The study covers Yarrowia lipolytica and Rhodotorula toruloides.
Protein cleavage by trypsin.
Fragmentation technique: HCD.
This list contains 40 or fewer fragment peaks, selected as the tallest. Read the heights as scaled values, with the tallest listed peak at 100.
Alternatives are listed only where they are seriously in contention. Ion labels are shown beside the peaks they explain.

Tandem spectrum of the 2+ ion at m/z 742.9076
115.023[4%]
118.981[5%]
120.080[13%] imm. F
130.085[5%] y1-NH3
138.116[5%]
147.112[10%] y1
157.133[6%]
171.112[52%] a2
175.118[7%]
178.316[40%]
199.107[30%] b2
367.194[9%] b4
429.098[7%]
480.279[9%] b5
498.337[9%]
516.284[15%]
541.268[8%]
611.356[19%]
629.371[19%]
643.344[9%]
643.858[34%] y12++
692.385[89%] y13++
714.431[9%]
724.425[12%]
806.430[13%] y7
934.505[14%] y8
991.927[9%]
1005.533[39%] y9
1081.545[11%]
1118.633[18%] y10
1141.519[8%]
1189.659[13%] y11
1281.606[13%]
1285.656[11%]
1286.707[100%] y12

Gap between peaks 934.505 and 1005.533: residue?
The residue mass of alanine (A) is 71.037, which matches the gap of 71.028.

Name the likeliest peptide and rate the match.
TPPAIAQFANVLDK
Estimated probability: 99%
Runners-up: none

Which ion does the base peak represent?
The peak at m/z 1286.707 comes from y12, that is, the last 12 residues (PAIAQFANVLDK), charge 1+.

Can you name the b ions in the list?
b2, b4 and b5.